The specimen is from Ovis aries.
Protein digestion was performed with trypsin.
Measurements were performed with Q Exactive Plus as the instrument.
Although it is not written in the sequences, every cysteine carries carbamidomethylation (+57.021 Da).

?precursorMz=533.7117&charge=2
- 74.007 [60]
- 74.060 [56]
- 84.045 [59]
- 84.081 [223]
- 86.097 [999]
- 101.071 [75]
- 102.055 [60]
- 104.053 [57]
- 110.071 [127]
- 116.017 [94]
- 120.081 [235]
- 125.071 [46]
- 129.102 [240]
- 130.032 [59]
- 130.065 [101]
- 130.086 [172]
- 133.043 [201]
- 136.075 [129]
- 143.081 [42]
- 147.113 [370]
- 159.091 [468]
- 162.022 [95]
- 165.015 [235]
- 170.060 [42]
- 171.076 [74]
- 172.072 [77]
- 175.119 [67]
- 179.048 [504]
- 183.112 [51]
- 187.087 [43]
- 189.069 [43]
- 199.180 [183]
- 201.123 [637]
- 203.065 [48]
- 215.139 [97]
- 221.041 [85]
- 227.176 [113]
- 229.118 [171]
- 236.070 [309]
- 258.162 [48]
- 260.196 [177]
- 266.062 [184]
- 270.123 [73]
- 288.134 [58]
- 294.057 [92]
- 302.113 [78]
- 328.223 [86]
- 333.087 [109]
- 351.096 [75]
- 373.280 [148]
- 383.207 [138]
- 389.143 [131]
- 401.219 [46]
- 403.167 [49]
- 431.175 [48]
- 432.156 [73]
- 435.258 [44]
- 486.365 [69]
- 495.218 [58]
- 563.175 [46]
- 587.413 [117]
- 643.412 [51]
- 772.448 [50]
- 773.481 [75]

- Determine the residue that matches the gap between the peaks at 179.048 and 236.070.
  The peaks are 57.022 apart, matching glycine (G) with residue mass 57.021.

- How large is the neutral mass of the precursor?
  Taking the proton mass 1.00728 off the m/z and then multiplying by 2 gives 1065.409 Da.

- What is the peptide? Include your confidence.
  DLSDWVDGC, very high

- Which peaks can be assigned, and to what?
  179.048 is y1, 236.070 is y2, 351.096 is y3, 229.118 is b2, 431.175 is b4, 333.087 is y3-H2O, 432.156 is y4-H2O, 201.123 is a2, 389.143 is internal SDW, 86.097 is Imm-L/I, 133.043 is Imm-C(cam), 159.091 is Imm-W

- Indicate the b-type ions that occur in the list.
  b2 and b4.

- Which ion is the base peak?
  The signal at m/z 86.097 is annotated Imm-L/I: the immonium ion of leucine or isoleucine.

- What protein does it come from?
  Sperm acrosome associated 3 (SPACA3, A0AC11C1N0), residues 153 to 161; the same sequence is also encoded elsewhere (other genes: 1).